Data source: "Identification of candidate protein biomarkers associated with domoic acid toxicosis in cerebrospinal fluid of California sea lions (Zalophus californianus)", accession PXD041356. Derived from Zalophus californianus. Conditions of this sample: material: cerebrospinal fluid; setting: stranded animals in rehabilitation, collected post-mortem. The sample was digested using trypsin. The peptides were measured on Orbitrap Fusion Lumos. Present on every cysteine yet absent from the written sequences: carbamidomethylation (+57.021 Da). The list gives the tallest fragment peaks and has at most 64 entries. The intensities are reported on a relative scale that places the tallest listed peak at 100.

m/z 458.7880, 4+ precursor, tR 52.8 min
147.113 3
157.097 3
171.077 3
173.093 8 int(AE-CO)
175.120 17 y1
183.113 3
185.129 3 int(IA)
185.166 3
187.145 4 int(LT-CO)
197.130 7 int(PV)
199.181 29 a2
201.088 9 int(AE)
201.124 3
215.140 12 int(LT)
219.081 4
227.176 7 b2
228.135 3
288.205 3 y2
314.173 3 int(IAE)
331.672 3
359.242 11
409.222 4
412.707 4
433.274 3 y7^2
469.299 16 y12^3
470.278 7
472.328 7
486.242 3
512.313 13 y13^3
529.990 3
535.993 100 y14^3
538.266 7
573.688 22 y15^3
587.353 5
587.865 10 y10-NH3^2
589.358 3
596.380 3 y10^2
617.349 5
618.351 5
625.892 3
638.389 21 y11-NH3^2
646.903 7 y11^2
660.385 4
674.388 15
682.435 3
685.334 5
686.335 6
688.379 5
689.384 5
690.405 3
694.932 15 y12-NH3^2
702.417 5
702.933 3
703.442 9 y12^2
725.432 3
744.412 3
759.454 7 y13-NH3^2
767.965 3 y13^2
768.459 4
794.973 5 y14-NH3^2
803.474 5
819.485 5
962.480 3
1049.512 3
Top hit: IIAELTGLRPVRPQIR (confidence 99%)
Chemical formula: C82H146N26O21 | Precursor mass error: +4.0 ppm | Explained intensity: 66% | Bond coverage: 9 of 15 | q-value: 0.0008 | Taxon: Zalophus californianus | Measured neutral mass: 1831.123 Da